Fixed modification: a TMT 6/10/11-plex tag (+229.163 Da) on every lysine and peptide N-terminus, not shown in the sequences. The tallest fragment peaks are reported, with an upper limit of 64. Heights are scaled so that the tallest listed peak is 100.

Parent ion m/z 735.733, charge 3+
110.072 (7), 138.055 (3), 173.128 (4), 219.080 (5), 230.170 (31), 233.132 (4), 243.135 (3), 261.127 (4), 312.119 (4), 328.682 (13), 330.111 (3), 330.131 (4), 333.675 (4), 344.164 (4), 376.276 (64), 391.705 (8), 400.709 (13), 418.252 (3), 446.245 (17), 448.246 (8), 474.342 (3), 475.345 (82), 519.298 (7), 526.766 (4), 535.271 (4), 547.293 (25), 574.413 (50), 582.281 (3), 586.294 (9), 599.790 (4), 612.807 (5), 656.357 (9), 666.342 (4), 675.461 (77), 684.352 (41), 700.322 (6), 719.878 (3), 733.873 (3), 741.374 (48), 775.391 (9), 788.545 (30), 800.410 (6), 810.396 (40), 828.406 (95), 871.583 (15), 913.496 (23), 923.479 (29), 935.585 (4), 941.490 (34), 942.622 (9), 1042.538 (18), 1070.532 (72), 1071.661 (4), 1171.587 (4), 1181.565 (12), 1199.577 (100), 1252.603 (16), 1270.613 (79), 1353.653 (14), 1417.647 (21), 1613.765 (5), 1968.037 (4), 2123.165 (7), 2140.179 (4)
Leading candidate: SETHGSLEEAM(ox)LTVVK (firm)
Residues whose order the peaks leave open: S1-E2
Fragment ions:
m/z 376.28: y_1
m/z 475.35: y_2
m/z 574.41: y_3
m/z 675.46: y_4
m/z 788.55: y_5
m/z 935.59: y_6
m/z 446.25: b_2
m/z 547.29: b_3
m/z 684.35: b_4
m/z 741.37: b_5
m/z 828.41: b_6
m/z 941.49: b_7
m/z 1070.53: b_8
m/z 1199.58: b_9
m/z 1270.61: b_10
m/z 1417.65: b_11
m/z 871.58: y_6-CH4SO
m/z 942.62: y_7-CH4SO
m/z 1071.66: y_8-CH4SO
m/z 666.34: b_4-H2O
m/z 333.68: b_4-H2O(2+)
m/z 810.40: b_6-H2O
m/z 923.48: b_7-H2O
m/z 526.77: b_8-H2O(2+)
m/z 1181.57: b_9-H2O
m/z 1252.60: b_10-H2O
m/z 1353.65: b_11-CH4SO
m/z 700.32: b_11-H2O(2+)
m/z 1613.77: b_13-H2O
m/z 418.25: a_2
m/z 519.30: a_3
m/z 656.36: a_4
m/z 800.41: a_6
m/z 913.50: a_7
m/z 1042.54: a_8
m/z 1171.59: a_9
m/z 219.08: internal AM(ox)
m/z 233.13: internal M(ox)L-CO
m/z 243.14: internal LE
m/z 261.13: internal M(ox)L
m/z 312.12: internal EEA-H2O
m/z 330.13: internal EEA
m/z 110.07: immonium H
m/z 230.17: intact tag

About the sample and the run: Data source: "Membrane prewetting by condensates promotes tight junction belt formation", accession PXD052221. Species sampled: Canis lupus familiaris. For digestion, trypsin was used. The measurements were made on Orbitrap Fusion Lumos.